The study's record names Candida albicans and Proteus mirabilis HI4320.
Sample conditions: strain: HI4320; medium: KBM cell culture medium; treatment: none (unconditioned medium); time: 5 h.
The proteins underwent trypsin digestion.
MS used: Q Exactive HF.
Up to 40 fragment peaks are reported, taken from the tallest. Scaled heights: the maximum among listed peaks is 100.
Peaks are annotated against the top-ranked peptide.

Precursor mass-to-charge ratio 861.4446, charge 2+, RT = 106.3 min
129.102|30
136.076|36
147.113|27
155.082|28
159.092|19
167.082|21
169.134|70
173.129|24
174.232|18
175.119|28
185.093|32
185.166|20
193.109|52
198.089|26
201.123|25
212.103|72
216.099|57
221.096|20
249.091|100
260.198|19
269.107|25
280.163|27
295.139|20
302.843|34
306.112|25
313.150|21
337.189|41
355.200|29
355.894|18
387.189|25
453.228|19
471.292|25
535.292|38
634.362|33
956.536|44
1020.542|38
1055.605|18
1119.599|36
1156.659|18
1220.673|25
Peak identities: y1 +K (147.11) | y2 +I (260.20) | y4 +M[+15.9949]Q (535.29) | y5 +V (634.36) | y9 (1020.54) | b2 +M[+15.9949]T (249.09) | b3 +G (306.11) | y1-H2O (129.10) | y4-CH4SO (471.29) | y10-CH4SO (1055.61) | y11-CH4SO (1156.66) | b2-CH4SO (185.09) | a2 (221.10) | int TGPV (355.20) | int TVGE (387.19)
Ranking:
1. M[+15.9949]TGPVTVGETVVM[+15.9949]QIK, probability 99%
Calculated monoisotopic mass: 1720.8739 Da
Mass error: +0.4 ppm
Cleavages seen: 7 of 15
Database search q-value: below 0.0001
Organism: Proteus mirabilis
Residues the ladder does not order: M1-T2, P4-V7, G8-V11, M13-Q14